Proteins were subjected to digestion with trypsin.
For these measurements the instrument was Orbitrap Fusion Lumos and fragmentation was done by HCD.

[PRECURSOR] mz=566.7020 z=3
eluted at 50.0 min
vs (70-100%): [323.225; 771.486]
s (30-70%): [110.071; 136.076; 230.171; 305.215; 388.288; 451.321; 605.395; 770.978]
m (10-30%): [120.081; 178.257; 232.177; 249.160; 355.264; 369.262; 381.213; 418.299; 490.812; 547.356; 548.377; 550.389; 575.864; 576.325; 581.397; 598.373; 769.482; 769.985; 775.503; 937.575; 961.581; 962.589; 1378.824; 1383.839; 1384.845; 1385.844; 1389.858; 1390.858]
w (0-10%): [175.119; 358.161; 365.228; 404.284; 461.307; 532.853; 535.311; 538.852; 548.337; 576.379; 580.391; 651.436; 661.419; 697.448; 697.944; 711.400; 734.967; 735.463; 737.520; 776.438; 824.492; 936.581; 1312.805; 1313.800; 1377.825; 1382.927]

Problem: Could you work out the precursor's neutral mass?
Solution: 1697.084 Da, obtained as 3 × (m/z − 1.00728).

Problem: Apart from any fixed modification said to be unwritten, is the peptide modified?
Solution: Yes, the peptide has a TMTpro tag on the N-terminus, a TMTpro tag on K1 and a TMTpro tag on K7.

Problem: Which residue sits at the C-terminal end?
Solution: Lysine (K).

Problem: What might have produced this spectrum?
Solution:
1. (+304.21)-K(+304.21)WGLGPK(+304.21) (prob. 99%)

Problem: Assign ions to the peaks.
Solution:
| m/z | ion |
|---|---|
| 305.215 | cleaved tag |
| 369.262 | b1^2+ |
| 451.321 | y1 |
| 490.812 | b3^2+ |
| 547.356 | b4^2+ |
| 548.377 | y2 |
| 575.864 | b5^2+ |
| 605.395 | y3 |
| 737.520 | b1 |
| 775.503 | y5 |
| 961.581 | y6 |
| 962.589 | y6 isotope |

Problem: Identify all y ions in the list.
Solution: y1, y2, y3, y5 and y6.